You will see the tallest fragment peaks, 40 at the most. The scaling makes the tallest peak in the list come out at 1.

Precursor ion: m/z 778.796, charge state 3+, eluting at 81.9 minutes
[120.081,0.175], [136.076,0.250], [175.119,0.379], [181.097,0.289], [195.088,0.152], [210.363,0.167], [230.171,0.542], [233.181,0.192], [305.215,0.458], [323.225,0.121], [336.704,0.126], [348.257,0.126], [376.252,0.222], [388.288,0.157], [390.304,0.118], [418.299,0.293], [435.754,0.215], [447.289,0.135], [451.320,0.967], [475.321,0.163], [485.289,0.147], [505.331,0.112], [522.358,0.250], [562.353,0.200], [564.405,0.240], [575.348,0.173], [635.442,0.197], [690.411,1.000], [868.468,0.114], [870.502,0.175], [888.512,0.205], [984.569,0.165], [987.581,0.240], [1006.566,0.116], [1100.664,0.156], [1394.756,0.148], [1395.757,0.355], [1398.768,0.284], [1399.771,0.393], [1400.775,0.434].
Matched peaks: 136.076 is imm(Y), 195.088 is int(HG), 305.215 is cleaved tag, 390.304 is a1, 418.299 is b1, 451.320 is y1, 475.321 is b2, 562.353 is b3, 564.405 is y2, 635.442 is y3, 690.411 is b4, 870.502 is b6-H2O, 888.512 is b6, 984.569 is y6, 987.581 is b7, 1100.664 is b8
Sequence: [TMTpro]-LGSQPTVILHGYEAIK[TMTpro] (very strong)
Modifications: a TMTpro tag on the N-terminus and a TMTpro tag on K16
Intensity explained: 48%
Cleavages seen: 11 of 15
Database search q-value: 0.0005
Observed mass: 2333.366 Da
Cleavage: one end was not made by the enzyme
Stretches of unproven order: P5-T6, L9-H10, G11-E13

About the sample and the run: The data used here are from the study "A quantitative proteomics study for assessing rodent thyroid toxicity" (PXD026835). The biological source of the sample is Rattus norvegicus. Proteolysis: trypsin. Fragment spectra were generated by HCD and measured on Q Exactive HF.